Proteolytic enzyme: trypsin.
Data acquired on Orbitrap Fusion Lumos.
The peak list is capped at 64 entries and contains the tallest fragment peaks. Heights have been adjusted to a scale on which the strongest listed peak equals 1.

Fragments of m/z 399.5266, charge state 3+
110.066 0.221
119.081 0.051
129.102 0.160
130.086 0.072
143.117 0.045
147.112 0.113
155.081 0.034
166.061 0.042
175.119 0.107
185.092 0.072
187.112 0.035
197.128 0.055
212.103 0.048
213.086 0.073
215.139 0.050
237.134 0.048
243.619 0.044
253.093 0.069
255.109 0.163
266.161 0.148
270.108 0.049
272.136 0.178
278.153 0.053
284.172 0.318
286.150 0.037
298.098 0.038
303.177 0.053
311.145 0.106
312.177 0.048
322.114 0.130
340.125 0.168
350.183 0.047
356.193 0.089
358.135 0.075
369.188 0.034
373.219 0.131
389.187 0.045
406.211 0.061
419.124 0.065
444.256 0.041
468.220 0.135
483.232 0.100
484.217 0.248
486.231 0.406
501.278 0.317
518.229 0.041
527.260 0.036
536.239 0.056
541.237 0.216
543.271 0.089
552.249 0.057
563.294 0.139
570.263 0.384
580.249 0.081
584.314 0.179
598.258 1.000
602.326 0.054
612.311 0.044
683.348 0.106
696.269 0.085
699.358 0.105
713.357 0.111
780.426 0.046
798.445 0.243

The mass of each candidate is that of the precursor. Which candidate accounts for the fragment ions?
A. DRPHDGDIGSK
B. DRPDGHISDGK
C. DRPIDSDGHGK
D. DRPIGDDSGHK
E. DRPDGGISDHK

E, peptide DRPDGGISDHK. How many b and y ions does each candidate match? 4 for A, 6 for B, 3 for C, 4 for D and 10 for E.

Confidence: 99%
Peak annotations:
129.10  y1-H2O+
130.09  y1-NH3+
147.11  y1+
185.09  int PD-CO
213.09  int PD
243.62  y4++
253.09  int DH
255.11  b2-NH3+
266.16  y2-H2O+
270.11  int PDG
272.14  b2+
284.17  y2+
322.11  int SDH-H2O
340.13  int SDH
369.19  b3+
468.22  y4-H2O+
484.22  b4+
486.23  y4+
541.24  b5+
570.26  a6+
580.25  b6-H2O+
598.26  b6+
713.36  y7+